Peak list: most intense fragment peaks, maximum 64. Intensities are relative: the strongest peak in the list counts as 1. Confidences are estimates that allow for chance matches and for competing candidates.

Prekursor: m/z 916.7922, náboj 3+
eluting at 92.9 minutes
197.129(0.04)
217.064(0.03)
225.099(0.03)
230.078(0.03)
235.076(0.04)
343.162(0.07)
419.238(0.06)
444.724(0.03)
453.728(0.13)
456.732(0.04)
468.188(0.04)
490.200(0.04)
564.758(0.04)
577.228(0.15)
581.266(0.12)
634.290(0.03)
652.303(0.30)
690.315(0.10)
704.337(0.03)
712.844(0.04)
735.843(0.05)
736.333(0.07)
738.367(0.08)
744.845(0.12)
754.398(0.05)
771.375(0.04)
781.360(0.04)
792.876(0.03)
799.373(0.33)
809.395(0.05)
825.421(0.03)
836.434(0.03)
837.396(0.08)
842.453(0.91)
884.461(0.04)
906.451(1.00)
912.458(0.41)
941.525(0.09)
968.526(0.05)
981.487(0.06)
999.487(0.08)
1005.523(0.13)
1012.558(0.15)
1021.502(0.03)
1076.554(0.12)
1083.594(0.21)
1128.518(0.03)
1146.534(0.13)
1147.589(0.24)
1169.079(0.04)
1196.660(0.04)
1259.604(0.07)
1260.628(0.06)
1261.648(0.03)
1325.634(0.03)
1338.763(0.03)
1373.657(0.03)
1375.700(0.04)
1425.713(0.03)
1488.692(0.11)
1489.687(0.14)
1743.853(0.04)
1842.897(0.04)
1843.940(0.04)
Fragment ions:
mz,ion
197.129,internal VP
217.064,internal SM(ox)-H2O
225.099,b2
230.078,internal ND
235.076,internal SM(ox)
343.162,internal LND
419.238,y3
444.724,y8-H2O++
453.728,y8++
456.732,b8++
468.188,b4
490.200,internal M(ox)LND
564.758,b10-H2O++
581.266,b5
634.290,b6-H2O
652.303,b6
735.843,b13-H2O++
736.333,b13-NH3++
738.367,y6
744.845,b13++
771.375,a7
781.360,b7-H2O
792.876,b14-NH3++
799.373,b7
809.395,y7
842.453,y8-CH4SO
884.461,a8
906.451,y8
912.458,b8
941.525,y9-CH4SO
981.487,b9-H2O
999.487,b9
1005.523,y9
1012.558,y10-CH4SO
1076.554,y10
1083.594,y11-CH4SO
1128.518,b10-H2O
1146.534,b10
1147.589,y11
1259.604,b11
1373.657,b12
1375.700,y13
1488.692,b13
1489.687,b13 13C
1743.853,b16
1842.897,b17
Interpretation: HSQDLAFLSM(ox)LNDIAAVPATAM(ox)PFR
Confidence in the match: firm
PTMs: oxidation on M10 and oxidation on M22 | Formula: C121H190N32O37S2 | Calculated monoisotopic mass: 2747.3411 Da | Error: +5.0 ppm | Intensity explained: 87% | Bonds covered: 18 of 24 | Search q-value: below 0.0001 | Species: Homo sapiens | Residues whose order the peaks leave open: H1-S2, Q3-D4, T20-M22, P23-R25

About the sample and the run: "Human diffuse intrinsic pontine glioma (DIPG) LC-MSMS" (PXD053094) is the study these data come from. Sample: Homo sapiens. Whole-cell lysates of DIPG cells immunoprecipitated with anti-Flag affinity gel, eluates run on SDS-PAGE, Coomassie-stained bands excised, in-gel digested and analysed by LC-MS/MS on a Q Exactive HF; database search against human UniProt at 1% FDR. The peptides result from digestion with trypsin. Measured on Q Exactive HF (HCD).